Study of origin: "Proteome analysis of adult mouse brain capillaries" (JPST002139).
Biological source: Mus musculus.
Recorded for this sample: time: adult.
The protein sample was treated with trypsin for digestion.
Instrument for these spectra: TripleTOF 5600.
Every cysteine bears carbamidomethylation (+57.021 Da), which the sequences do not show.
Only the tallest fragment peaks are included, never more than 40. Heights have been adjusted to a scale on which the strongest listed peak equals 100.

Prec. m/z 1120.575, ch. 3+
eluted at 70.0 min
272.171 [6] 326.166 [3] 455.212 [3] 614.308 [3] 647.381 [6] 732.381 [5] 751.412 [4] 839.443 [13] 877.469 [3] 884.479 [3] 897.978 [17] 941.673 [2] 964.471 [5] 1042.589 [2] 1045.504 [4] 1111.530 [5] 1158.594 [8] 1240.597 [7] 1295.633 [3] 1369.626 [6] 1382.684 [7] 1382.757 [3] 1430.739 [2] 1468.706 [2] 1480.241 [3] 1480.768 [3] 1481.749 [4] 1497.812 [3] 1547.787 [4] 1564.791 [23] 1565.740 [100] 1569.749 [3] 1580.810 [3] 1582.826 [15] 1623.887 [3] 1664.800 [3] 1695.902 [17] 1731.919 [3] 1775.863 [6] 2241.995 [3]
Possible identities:
  LTAEQAHFFLHSVTLVPVEEFSTEFVEPR 0.99
PTMs: none | Intensity explained: 82% | Cleavages seen: 16 of 28 | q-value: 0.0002 | Source protein: Laminin subunit alpha-5 (Lama5, Q61001) | Neutral mass: 3358.703 Da
Identified fragments: y13 = 1565.740 | b14-H2O = 1564.791 | b15 = 1695.902 | b16^2 = 897.978 | b14 = 1582.826 | b15-H2O^2 = 839.443 | b10 = 1158.594 | y10 = 1240.597 | b12 = 1382.684 | y11 = 1369.626 | y2 = 272.171 | y9 = 1111.530 | b13-H2O^2 = 732.381 | y8 = 964.471 | b9 = 1045.504 | b13 = 1481.749 | b11 = 1295.633 | b26^2 = 1480.241 | b6 = 614.308 | y14 = 1664.800 | internal PVEE = 455.212 | y12 = 1468.706